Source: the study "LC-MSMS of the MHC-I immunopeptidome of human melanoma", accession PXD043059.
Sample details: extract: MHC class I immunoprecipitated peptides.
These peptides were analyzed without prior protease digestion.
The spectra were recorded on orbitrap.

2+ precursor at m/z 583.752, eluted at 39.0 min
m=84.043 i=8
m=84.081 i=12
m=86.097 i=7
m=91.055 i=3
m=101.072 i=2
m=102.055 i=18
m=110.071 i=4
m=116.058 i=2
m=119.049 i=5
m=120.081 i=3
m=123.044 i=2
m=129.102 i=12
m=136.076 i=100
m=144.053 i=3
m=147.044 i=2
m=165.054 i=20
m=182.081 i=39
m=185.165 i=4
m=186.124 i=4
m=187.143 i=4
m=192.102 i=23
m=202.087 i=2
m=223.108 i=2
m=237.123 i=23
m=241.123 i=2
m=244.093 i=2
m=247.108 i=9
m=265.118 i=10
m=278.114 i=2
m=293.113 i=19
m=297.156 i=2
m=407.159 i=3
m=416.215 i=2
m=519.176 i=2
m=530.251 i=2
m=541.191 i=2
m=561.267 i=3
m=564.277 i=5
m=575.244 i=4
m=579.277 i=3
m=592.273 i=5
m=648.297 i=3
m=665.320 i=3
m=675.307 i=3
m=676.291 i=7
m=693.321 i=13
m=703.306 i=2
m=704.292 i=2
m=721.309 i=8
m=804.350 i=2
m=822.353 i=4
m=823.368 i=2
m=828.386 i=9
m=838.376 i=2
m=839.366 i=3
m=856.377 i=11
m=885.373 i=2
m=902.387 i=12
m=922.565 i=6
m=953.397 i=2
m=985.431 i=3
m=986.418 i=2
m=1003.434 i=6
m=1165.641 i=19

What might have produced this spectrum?
YTGKENYEY (very high)

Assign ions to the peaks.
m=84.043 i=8 immonium E-H2O
m=84.081 i=12 immonium K-NH3
m=86.097 i=7 ?
m=91.055 i=3 ?
m=101.072 i=2 ?
m=102.055 i=18 immonium E
m=110.071 i=4 ?
m=116.058 i=2 ?
m=119.049 i=5 ?
m=120.081 i=3 ?
m=123.044 i=2 ?
m=129.102 i=12 ?
m=136.076 i=100 immonium Y
m=144.053 i=3 ?
m=147.044 i=2 ?
m=165.054 i=20 ?
m=182.081 i=39 y_1
m=185.165 i=4 ?
m=186.124 i=4 int(GK)
m=187.143 i=4 ?
m=192.102 i=23 ?
m=202.087 i=2 ?
m=223.108 i=2 ?
m=237.123 i=23 a_2
m=241.123 i=2 ?
m=244.093 i=2 int(EN)
m=247.108 i=9 b_2-H2O
m=265.118 i=10 b_2
m=278.114 i=2 int(NY)
m=293.113 i=19 y_2-H2O
m=297.156 i=2 ?
m=407.159 i=3 int(ENY)
m=416.215 i=2 int(TGKE)
m=519.176 i=2 ?
m=530.251 i=2 ?
m=541.191 i=2 ?
m=561.267 i=3 b_5-H2O
m=564.277 i=5 ?
m=575.244 i=4 p-NH3^2+
m=579.277 i=3 b_5
m=592.273 i=5 ?
m=648.297 i=3 ?
m=665.320 i=3 ?
m=675.307 i=3 b_6-H2O
m=676.291 i=7 b_6-NH3
m=693.321 i=13 b_6
m=703.306 i=2 ?
m=704.292 i=2 ?
m=721.309 i=8 ?
m=804.350 i=2 ?
m=822.353 i=4 ?
m=823.368 i=2 ?
m=828.386 i=9 a_7
m=838.376 i=2 b_7-H2O
m=839.366 i=3 b_7-NH3
m=856.377 i=11 b_7
m=885.373 i=2 y_7-NH3
m=902.387 i=12 y_7
m=922.565 i=6 ?
m=953.397 i=2 ?
m=985.431 i=3 b_8
m=986.418 i=2 y_8-NH3
m=1003.434 i=6 y_8
m=1165.641 i=19 ?

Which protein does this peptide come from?
A disintegrin and metalloproteinase with thrombospondin motifs 9 (ADAMTS9, Q9P2N4), residues 1643 to 1651.

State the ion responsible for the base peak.
m/z 136.076 is due to immonium Y, that is, the immonium ion of tyrosine.